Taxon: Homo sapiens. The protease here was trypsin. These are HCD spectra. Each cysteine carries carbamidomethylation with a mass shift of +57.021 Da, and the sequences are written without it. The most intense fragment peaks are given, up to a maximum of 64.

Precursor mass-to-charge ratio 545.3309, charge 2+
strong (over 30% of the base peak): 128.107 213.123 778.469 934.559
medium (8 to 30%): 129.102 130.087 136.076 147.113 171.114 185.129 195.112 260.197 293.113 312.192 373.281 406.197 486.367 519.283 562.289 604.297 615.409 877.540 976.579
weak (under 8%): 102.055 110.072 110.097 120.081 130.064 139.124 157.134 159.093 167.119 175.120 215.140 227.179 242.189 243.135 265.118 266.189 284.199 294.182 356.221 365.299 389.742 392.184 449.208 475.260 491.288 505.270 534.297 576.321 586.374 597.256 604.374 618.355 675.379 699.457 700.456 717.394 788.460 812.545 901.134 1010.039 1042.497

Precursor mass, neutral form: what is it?
1088.647 Da. Working: subtract the proton mass 1.00728 from the m/z, then multiply by 2.

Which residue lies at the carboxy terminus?
K, lysine.

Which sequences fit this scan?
{"[+42.0106]-LGVYELLLK": 0.99}

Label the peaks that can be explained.
b2 213.123 | a1 128.107 | y6 778.469 | y8 934.559 | y7 877.540 | internal-YEL 406.197 | b2-H2O 195.112 | a2 185.129 | y1 147.113 | internal-YE 293.113 | y2 260.197 | y1-H2O 129.102 | y5 615.409 | imm(Y) 136.076 | b5 604.297 | y4 486.367 | y3 373.281 | b3 312.192 | internal-YELL 519.283 | y1-NH3 130.087 | internal-VYE 392.184 | a3 284.199 | b4 475.260 | internal-EL-CO 215.140 | internal-VYEL 505.270 | internal-ELL 356.221 | imm(E) 102.055 | internal-EL 243.135 | internal-YE-CO 265.118 | y6²⁺ 389.742 | b3-H2O 294.182

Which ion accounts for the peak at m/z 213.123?
Peak at m/z 213.123, assigned b2: the first 2 residues (LG), charge 1+.

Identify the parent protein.
Inter-alpha-trypsin inhibitor heavy chain H4 (ITIH4, Q14624), residues 154 to 162.

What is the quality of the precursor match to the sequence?
Referenced to the computed m/z of 545.3314, the error is -0.8 ppm.